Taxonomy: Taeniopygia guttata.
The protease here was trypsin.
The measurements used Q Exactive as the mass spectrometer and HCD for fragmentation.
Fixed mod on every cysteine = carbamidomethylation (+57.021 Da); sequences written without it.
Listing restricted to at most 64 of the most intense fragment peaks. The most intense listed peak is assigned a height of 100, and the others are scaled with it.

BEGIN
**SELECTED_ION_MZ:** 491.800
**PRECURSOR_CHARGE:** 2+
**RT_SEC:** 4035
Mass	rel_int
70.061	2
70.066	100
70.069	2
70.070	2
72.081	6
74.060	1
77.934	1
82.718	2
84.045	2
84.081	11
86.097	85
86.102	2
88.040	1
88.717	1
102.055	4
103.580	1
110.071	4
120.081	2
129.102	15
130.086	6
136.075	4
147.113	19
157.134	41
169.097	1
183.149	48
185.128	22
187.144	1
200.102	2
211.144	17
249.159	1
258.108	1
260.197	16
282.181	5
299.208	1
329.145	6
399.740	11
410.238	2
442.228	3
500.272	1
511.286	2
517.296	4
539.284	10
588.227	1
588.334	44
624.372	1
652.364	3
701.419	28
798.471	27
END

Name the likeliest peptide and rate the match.
LAPLAQELK
ID confidence: confident

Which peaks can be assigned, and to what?
70.07 = Imm-P, 86.10 = Imm-L/I, 183.15 = internal PL-CO, 588.33 = y5, 157.13 = a2, 701.42 = y6, 798.47 = y7, 185.13 = b2, 147.11 = y1, 211.14 = internal PL, 260.20 = y2, 129.10 = y1-H2O, 399.74 = y7 2+, 84.08 = Imm-K-NH3, 539.28 = internal PLAQE, 329.15 = internal AQE, 130.09 = y1-NH3, 282.18 = b3, 517.30 = y4, 102.06 = Imm-E, 652.36 = internal PLAQEL, 442.23 = internal LAQE, 84.05 = Imm-E-H2O, 200.10 = internal AQ, 410.24 = internal PLAQ, 500.27 = y4-NH3, 169.10 = internal AP, 258.11 = internal QE

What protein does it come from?
Apolipoprotein A-I (B5G357), residues 142 to 150 (other genes whose proteins hold it: 1).